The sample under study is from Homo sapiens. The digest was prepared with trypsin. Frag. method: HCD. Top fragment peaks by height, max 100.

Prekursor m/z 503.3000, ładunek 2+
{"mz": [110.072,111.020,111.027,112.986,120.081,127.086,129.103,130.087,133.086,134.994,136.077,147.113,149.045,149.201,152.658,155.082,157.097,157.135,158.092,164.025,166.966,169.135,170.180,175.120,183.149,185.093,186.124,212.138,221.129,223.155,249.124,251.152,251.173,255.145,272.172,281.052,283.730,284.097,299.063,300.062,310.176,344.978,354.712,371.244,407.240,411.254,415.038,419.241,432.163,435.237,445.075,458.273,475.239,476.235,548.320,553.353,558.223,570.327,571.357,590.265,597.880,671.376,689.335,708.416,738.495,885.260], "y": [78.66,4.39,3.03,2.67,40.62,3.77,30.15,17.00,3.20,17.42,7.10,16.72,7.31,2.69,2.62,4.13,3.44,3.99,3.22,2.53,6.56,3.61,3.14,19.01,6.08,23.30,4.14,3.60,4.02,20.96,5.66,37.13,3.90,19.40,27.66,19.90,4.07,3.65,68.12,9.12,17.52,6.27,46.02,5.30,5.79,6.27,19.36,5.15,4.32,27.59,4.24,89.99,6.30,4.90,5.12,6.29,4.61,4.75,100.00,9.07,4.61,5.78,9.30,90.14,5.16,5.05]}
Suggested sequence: (ac)-AALHLSVPR, 0.90
Calculated monoisotopic mass: 1004.5767 Da
Mass error: +8.7 ppm
Share of listed intensity explained: 59%
Bond coverage: 7 of 8
Neutral mass: 1004.585 Da
Order taken from the database: A1-A2
Peaks accounted for: H immonium (110.072), a2 (157.097), y1-NH3 (158.092), y1 (175.120), b2 (185.093), y4-NH3++ (221.129), internal LH-CO (223.155), internal LH (251.152), y2-NH3 (255.145), y2 (272.172), y6++ (354.712), y3 (371.244), b8-H2O++ (407.240), y7++ (411.254), b4 (435.237), y4 (458.273), b5 (548.320), y5-H2O (553.353), y5 (571.357), y6 (708.416)